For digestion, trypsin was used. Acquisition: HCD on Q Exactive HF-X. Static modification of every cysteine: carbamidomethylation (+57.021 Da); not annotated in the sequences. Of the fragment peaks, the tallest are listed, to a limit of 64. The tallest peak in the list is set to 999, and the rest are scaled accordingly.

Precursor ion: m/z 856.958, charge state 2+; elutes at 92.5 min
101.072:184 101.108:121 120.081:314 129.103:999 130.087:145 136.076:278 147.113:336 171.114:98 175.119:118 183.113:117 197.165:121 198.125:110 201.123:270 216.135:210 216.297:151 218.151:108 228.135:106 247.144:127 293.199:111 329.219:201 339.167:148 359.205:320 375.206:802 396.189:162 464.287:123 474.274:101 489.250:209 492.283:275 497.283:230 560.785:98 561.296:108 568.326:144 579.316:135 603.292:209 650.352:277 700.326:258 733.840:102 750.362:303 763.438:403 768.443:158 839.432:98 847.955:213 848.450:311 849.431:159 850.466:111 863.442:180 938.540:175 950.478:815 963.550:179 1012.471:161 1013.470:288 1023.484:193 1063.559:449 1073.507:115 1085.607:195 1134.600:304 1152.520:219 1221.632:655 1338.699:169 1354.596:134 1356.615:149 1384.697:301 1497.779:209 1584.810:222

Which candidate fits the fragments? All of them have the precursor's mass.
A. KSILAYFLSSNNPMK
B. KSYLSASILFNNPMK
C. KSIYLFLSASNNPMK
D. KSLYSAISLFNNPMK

(D)
Matched ions (b and y): 10 for A, 18 for B, 12 for C and 22 for D.

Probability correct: 0.99
Peaks accounted for: 129.103 y1-H2O, 950.478 y8, 375.206 y3, 1221.632 y11, 1063.559 y9, 763.438 b7, 147.113 y1, 120.081 immonium F, 848.450 p-NH3^2, 1134.600 y10, 750.362 y6, 1384.697 y12, 136.076 immonium Y, 650.352 b6, 492.283 b4, 201.123 SL internal, 1584.810 y14, 847.955 p-H2O^2, 216.135 b2, 1497.779 y13, 489.250 y4, 603.292 y5, 329.219 b3, 863.442 y7, 963.550 b9, 1338.699 b12, 130.087 y1-NH3, 579.316 b5, 464.287 a4, 101.108 a1, 183.113 SL-H2O internal, 850.466 b8, 198.125 b2-H2O, 474.274 b4-H2O